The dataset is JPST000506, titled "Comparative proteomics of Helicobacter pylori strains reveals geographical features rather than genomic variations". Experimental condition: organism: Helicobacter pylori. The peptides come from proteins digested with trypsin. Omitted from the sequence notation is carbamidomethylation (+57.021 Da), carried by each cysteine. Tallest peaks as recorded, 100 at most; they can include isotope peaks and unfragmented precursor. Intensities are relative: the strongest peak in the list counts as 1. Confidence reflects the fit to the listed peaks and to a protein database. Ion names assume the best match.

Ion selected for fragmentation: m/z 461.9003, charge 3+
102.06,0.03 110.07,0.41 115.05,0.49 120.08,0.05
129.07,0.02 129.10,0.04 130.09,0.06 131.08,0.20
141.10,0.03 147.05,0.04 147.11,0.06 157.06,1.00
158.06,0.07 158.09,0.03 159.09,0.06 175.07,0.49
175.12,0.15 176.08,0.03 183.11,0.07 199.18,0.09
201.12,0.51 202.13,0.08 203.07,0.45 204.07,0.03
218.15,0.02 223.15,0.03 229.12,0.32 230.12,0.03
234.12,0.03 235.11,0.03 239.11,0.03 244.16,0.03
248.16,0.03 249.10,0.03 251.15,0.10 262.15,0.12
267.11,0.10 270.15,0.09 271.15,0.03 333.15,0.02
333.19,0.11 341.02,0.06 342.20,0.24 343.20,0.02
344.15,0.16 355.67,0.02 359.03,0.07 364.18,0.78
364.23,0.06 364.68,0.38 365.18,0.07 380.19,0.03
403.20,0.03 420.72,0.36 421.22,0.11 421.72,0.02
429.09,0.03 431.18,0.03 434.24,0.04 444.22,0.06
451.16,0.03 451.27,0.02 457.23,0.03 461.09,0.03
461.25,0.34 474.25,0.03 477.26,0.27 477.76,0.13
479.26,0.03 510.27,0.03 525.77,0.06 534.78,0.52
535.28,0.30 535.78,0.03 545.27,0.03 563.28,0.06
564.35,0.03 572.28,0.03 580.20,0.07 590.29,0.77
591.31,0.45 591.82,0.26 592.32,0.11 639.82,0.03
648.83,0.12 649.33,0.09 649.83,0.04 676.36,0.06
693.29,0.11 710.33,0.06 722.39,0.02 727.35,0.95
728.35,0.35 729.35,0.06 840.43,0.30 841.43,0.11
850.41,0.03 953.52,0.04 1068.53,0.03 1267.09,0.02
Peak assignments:
y1 +R: 175.12
y2 +S: 262.15
y3 +A: 333.19
y5 +EQ: 590.29
y6 +H: 727.35
y6(2+): 364.18
y7 +L: 840.43
y7(2+): 420.72
y8 +L: 953.52
y8(2+): 477.26
y9(2+) +D: 534.78
y11(2+) +DL: 648.83
b2 +SD: 203.07
b4 +LD: 431.18
y1-NH3: 158.09
y4-NH3: 444.22
y5-H2O: 572.28
y6-NH3: 710.33
y6-NH3(2+): 355.67
y9-H2O(2+): 525.77
y11-H2O(2+): 639.82
a2: 175.07
internal-DL-CO: 201.12
internal-LH-CO: 223.15
internal-DL: 229.12
internal-HE-CO: 239.11
internal-HE-H2O: 249.10
internal-LH: 251.15
internal-HE: 267.11
internal-LDL: 342.20
internal-DLD: 344.15
internal-LLH: 364.23
internal-LHE: 380.19
internal-DLDL: 457.23
internal-DLLH: 479.26
imm. E: 102.06
imm. H: 110.07
a2 iso1: 176.08
internal-DL-CO iso1: 202.13
b2 iso1: 204.07
internal-DL iso1: 230.12
internal-LDL iso1: 343.20
y6(2+) iso1: 364.68
y6(2+) iso2: 365.18
y7(2+) iso1: 421.22
y7(2+) iso2: 421.72
y8(2+) iso1: 477.76
y9(2+) iso1: 535.28
y9(2+) iso2: 535.78
y11(2+) iso1: 649.33
y11(2+) iso2: 649.83
y6 iso1: 728.35
y6 iso2: 729.35
Sequence: SDLDLLHEQASR
Confidence: very strong, 99%
Modifications: none
Chemical formula: C57H94N18O22
Backbone bonds with an ion: 10 of 11
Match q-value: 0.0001
Neutral mass: 1382.679 Da